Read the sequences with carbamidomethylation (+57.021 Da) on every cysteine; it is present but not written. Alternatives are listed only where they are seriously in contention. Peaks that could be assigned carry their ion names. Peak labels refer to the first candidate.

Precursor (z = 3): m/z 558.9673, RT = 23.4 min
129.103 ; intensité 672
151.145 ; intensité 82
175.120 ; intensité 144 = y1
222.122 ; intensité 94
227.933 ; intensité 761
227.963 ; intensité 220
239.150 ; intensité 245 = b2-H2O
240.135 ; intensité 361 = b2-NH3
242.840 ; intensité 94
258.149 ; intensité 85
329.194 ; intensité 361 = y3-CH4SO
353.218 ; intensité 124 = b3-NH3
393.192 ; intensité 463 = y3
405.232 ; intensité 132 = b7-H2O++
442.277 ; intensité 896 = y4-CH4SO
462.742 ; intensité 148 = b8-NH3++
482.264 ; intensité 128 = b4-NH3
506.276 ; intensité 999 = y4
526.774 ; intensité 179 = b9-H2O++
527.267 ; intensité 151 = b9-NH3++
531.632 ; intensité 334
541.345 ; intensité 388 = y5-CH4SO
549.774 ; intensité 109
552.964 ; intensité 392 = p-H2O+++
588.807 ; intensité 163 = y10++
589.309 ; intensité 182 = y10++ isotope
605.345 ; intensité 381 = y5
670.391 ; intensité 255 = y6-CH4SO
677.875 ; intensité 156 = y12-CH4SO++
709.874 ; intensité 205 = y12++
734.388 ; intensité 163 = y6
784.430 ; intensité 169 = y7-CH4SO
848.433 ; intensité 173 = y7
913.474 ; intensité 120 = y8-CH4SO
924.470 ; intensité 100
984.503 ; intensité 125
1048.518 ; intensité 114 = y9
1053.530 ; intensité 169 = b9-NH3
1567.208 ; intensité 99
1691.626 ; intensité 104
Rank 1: QKLEKAENEVLAM[+15.9949]R [very strong, 99%]
Molecular formula: C70H123N21O24S | Calculated mass: 1673.8771 Da | Precursor mass error: +1.8 ppm | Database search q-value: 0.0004 | Residues the ladder does not order: Q1-K2, L3-E4, A6-E7, A12-M13

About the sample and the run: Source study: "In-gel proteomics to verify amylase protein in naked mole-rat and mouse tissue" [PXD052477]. Species listed for the study: Mus musculus and Heterocephalus glaber. Proteins were subjected to digestion with trypsin. Instrument: Orbitrap Exploris 480 (fragmentation by HCD).